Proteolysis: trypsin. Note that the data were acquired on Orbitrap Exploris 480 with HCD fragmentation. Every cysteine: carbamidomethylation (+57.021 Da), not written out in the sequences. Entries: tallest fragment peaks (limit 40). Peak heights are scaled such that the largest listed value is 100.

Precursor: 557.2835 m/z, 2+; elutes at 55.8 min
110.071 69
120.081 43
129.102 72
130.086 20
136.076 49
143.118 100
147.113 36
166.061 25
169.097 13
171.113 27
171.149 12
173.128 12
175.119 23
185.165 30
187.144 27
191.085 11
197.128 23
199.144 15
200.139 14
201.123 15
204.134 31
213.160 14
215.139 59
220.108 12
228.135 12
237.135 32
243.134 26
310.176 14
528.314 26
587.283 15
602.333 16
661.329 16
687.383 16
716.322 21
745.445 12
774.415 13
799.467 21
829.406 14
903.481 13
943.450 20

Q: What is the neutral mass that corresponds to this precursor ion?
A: The value is 1112.552 Da, the product of (m/z − 1.00728) and 2.

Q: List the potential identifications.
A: GLNLENYYK
Match confidence: 99%
Not ruled out: none found

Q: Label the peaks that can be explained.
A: {"y1-H2O": 129.102, "y1-NH3": 130.086, "Y immonium": 136.076, "a2": 143.118, "y1": 147.113, "b2": 171.113, "y2": 310.176, "y4": 587.283, "y5": 716.322, "y6": 829.406, "y7": 943.450}